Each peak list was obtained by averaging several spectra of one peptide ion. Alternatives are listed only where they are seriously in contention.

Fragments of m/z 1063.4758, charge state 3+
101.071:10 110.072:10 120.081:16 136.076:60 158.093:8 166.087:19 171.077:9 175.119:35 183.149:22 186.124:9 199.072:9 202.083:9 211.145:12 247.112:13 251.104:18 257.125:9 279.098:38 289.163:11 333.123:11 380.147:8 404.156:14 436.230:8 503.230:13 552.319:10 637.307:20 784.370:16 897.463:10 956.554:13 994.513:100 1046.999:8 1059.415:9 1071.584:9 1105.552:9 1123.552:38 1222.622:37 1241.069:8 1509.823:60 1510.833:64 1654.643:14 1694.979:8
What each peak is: [(175.12, "y1 +R"), (289.16, "y3 +GG"), (436.23, "y4 +F"), (637.31, "y6 +SN"), (784.37, "y7 +F"), (897.46, "y8 +L"), (994.51, "y9 +P"), (1123.55, "y10 +E"), (1222.62, "y11 +V"), (279.10, "b2 +YD"), (380.15, "b3 +T"), (1654.64, "b13"), (158.09, "y1-NH3"), (1105.55, "y10-H2O"), (251.10, "a2"), (183.15, "int. PL-CO"), (202.08, "int. SN"), (211.15, "int. PL"), (101.07, "immonium Q"), (120.08, "immonium F"), (136.08, "immonium Y")]
Ranked matches:
1. YDTSELC[+57.0215]DIYQEDVNVVEPLFSNFGGR with a sodium ion in place of a proton (+21.982 Da) (unlocalised), 90%
Protein: Regulator of ribonuclease activity A (rraA, P0A8R0) | Taxon: Escherichia coli

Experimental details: The origin of the sample is Escherichia coli. For these spectra the fragmentation method was HCD.